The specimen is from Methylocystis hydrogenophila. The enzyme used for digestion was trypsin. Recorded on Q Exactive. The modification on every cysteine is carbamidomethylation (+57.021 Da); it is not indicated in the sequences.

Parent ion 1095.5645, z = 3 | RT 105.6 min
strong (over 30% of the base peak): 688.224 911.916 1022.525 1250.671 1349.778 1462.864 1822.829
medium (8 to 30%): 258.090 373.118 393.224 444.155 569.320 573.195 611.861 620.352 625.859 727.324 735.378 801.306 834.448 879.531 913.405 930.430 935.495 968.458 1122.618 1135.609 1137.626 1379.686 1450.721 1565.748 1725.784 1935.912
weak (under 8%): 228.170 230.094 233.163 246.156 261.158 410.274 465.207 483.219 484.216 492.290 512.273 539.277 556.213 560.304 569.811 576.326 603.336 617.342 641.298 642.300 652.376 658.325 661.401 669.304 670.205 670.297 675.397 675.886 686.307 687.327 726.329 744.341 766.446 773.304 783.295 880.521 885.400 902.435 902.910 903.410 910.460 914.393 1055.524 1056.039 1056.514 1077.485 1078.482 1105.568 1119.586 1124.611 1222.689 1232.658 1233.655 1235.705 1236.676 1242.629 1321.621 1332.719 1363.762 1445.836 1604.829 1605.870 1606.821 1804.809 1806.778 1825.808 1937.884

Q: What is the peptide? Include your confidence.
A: VKPLAQELGSNLVLPCDAEDISTVDQVFAR
Est. probability: 99%

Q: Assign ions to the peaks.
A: b2 (228.170); internal PC-CO (230.094); y2 (246.156); internal PC (258.090); internal PCD (373.118); y3 (393.224); internal KPLA (410.274); internal PCDA (444.155); y4 (492.290); b11^2 (569.320); internal PCDAE (573.195); b12-NH3^2 (617.342); y5 (620.352); b12^2 (625.859); b13^2 (675.397); internal PCDAED (688.224); y6 (735.378); b7 (766.446); y7 (834.448); b8 (879.531); y16-H2O^2 (902.910); y16-NH3^2 (903.410); y16^2 (911.916); y8 (935.495); y17^2 (968.458); y9 (1022.525); y10 (1135.609); b11 (1137.626); b13 (1349.778); y12 (1379.686); b14-NH3 (1445.836); y13 (1450.721); b14 (1462.864); y14 (1565.748); y15 (1725.784); y16-H2O (1804.809); y16 (1822.829); y17 (1935.912)

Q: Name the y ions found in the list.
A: y2, y3, y4, y5, y6, y7, y8, y9, y10, y12, y13, y14, y15, y16 and y17.

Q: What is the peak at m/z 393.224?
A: Ion: y3. m/z: 393.224. Corresponds to the last 3 residues (FAR), charge 1+.

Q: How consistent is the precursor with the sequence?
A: The calculated m/z comes out at 1095.5659, for an error of -1.3 ppm.

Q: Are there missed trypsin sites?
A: None present.